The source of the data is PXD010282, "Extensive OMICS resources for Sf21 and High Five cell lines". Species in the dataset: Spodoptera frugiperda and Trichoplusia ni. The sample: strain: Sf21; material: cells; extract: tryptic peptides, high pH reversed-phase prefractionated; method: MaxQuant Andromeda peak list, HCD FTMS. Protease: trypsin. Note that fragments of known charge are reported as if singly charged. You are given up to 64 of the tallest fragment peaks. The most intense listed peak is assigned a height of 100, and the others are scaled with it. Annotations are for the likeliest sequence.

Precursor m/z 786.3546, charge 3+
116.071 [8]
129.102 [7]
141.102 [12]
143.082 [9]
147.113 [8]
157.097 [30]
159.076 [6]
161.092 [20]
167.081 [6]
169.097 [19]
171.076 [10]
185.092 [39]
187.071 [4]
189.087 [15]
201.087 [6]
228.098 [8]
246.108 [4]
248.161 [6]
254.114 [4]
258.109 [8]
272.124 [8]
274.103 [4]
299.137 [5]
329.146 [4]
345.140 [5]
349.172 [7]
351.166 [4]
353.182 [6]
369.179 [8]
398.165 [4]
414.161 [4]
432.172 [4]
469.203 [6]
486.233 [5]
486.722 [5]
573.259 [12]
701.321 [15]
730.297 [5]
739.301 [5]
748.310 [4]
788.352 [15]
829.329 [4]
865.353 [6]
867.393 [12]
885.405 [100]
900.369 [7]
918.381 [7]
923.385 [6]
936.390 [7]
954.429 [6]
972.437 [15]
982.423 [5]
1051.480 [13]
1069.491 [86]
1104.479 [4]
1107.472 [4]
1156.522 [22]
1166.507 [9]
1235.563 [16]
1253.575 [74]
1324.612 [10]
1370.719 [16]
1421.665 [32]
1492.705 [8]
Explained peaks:
  129.10 y1-H2O+
  141.10 internal-AP-CO
  147.11 y1+
  157.10 internal-PS-CO
  159.08 internal-TG
  161.09 a2+
  167.08 internal-PS-H2O
  169.10 internal-AP
  171.08 b2-H2O+
  185.09 internal-PS
  187.07 internal-GE
  189.09 b2+
  201.09 internal-EA
  228.10 internal-STG-H2O
  246.11 internal-STG
  258.11 internal-GEA
  272.12 b3-H2O+
  274.10 internal-SGE
  329.15 b4-H2O+
  345.14 internal-SGEA
  349.17 y3+
  351.17 y7++
  353.18 internal-PAPS
  369.18 internal-EAPA
  469.20 y4-NH3+
  486.23 y4+
  486.72 y10++
  573.26 y5+
  701.32 y7+
  788.35 y8+
  865.35 b10+
  867.39 y9-H2O+
  885.41 y9+
  918.38 b11-H2O+
  936.39 b11+
  954.43 y10-H2O+
  972.44 y10+
  1051.48 y11-H2O+
  1069.49 y11+
  1104.48 b13+
  1156.52 y12+
  1235.56 y13-H2O+
  1253.58 y13+
  1324.61 y14+
  1421.67 y15+
  1492.71 y16+
Putative peptide: TSTGSASSGEAPAPSPSPSGASHSDK
Probability correct: 0.99
Mods: none; Chemical formula: C94H149N29O42; Monoisotopic mass: 2356.0415 Da; Precursor mass error: +0.2 ppm; Matched intensity: 87%; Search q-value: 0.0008; Measured neutral mass: 2356.042 Da; Residues the ladder does not order: T1-S2, T3-E10, G20-A21, S24-D25